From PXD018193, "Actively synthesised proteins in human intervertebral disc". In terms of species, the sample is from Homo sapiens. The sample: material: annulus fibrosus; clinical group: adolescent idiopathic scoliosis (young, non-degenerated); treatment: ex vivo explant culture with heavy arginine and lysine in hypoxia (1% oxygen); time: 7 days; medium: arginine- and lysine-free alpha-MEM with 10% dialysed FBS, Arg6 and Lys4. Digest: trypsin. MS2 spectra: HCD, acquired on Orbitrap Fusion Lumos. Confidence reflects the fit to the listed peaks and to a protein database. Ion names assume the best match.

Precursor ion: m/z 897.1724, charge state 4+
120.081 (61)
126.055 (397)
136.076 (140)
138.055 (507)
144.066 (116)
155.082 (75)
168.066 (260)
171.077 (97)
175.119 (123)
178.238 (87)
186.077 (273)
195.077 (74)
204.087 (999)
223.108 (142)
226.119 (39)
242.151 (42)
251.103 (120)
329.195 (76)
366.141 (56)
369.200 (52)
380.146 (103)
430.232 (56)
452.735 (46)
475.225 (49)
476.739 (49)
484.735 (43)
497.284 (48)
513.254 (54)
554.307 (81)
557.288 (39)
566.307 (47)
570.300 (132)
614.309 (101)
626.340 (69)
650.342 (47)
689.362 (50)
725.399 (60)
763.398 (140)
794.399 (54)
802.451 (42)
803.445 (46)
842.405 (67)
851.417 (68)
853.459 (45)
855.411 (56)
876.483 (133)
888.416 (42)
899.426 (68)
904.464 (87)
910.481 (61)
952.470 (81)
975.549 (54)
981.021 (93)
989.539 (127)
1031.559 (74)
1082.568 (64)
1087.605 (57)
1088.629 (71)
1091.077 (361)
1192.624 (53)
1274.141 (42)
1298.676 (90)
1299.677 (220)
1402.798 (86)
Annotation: 175.119 -> y1, 513.254 -> y4, 626.340 -> y5, 763.398 -> y6, 876.483 -> y7, 975.549 -> y8, 1088.629 -> y9, 1402.798 -> y12, 430.232 -> y7-NH3^2, 138.055 -> ox HexNAc fragment, 144.066 -> ox HexNAc fragment, 168.066 -> ox HexNAc-2H2O, 186.077 -> ox HexNAc-H2O, 204.087 -> ox HexNAc, 366.141 -> ox HexHexNAc, 989.539 -> Y0^2, 1091.077 -> Y1^2, 1192.624 -> Y2^2, 120.081 -> immonium F
Best candidate: NSFNISNLLVLHLSHNR, glycosylated (about 1607 Da of glycan, composition uncertain), taking the precursor as the M+1 isotope peak (probable)